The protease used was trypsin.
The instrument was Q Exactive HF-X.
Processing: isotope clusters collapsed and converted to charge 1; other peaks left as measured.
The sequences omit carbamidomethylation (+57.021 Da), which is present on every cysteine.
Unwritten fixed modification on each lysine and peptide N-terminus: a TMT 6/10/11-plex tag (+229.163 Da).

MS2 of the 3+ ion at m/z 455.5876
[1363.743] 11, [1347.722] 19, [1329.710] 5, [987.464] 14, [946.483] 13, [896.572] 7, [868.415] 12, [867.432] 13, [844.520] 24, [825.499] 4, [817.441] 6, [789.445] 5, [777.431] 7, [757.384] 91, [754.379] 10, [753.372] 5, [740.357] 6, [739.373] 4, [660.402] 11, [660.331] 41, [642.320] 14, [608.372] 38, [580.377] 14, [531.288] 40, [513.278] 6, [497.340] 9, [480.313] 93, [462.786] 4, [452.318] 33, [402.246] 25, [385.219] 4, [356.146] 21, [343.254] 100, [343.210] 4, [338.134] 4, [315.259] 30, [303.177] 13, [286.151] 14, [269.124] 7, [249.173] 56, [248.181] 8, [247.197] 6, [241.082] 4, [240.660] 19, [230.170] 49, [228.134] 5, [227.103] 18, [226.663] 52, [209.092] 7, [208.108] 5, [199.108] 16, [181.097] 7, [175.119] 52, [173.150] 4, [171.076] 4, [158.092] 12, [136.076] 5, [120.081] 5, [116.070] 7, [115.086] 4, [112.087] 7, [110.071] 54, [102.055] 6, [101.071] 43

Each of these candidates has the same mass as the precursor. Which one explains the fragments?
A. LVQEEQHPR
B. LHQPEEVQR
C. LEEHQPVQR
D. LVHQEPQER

B, sequence LHQPEEVQR. For the b and y ions, the match counts are 2 for A, 10 for B, 4 for C and 2 for D.

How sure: almost certain
Peak assignments:
b(1): 343.25
b(2): 480.31
y(6): 757.38
imm H: 110.07
y(1): 175.12
cleaved tag: 230.17
imm Q: 101.07
y(5): 660.33
y(4): 531.29
b(3): 608.37
a(2): 452.32
a(1): 315.26
y(3): 402.25
int PEE: 356.15
b(2)++: 240.66
int PE: 227.10
int PE-CO: 199.11
y(2)-NH3: 286.15
a(3): 580.38
y(5)-H2O: 642.32
y(2): 303.18
y(7)-H2O: 867.43
b(6)-NH3: 946.48
y(7)-NH3: 868.42
y(1)-NH3: 158.09
imm R-NH3: 112.09
int PE-H2O: 209.09
imm E: 102.06
y(4)-H2O: 513.28
b(5)-NH3: 817.44
y(6)-NH3: 740.36
int VQ: 228.13
y(3)-NH3: 385.22
y(6)-H2O: 739.37
int PEE-H2O: 338.13